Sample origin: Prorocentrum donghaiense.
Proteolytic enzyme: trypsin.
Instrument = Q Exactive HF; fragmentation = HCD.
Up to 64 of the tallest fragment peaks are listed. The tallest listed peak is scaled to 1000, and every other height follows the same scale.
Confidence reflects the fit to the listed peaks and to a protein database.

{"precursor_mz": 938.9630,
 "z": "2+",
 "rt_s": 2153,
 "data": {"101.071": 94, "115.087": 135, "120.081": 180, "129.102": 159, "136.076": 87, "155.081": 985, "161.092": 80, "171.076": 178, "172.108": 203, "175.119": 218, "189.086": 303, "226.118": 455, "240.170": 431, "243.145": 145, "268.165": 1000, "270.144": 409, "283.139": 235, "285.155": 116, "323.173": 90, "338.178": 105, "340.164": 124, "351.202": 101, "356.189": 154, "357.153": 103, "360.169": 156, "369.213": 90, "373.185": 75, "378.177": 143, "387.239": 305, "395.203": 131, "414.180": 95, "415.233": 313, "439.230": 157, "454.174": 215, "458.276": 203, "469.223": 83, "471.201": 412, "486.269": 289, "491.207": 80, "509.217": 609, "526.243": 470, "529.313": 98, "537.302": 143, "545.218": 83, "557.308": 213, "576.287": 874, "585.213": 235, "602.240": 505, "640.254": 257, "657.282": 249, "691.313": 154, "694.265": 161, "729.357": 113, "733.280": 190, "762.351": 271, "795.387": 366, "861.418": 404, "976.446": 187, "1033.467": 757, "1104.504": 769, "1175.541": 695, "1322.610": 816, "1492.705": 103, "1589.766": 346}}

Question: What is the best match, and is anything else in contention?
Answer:
  TSVPGIFAAGDVADHTYR (prob. 99%)

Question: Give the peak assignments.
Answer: 268.165 is internal-PGI, 155.081 is internal-PG, 576.287 is y(4), 1322.610 is y(12), 1104.504 is y(10), 1033.467 is y(9), 1175.541 is y(11), 270.144 is b(3)-H2O, 861.418 is y(7), 795.387 is y(15)++, 1589.766 is y(15), 415.233 is internal-PGIF, 189.086 is b(2), 486.269 is internal-PGIFA, 762.351 is y(6), 175.119 is y(1), 557.308 is internal-PGIFAA, 976.446 is y(8), 120.081 is imm. F, 171.076 is b(2)-H2O, 439.230 is y(3), 691.313 is y(5), 537.302 is b(6)-H2O, 338.178 is y(2), 1492.705 is y(14), 136.076 is imm. Y, 161.092 is a(2)

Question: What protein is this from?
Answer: Thioredoxin domain-containing protein (PCOR1329_LOCUS58337, A0ABN9VJM3, Prorocentrum cordatum), residues 537 to 554.

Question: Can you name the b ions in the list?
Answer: b2.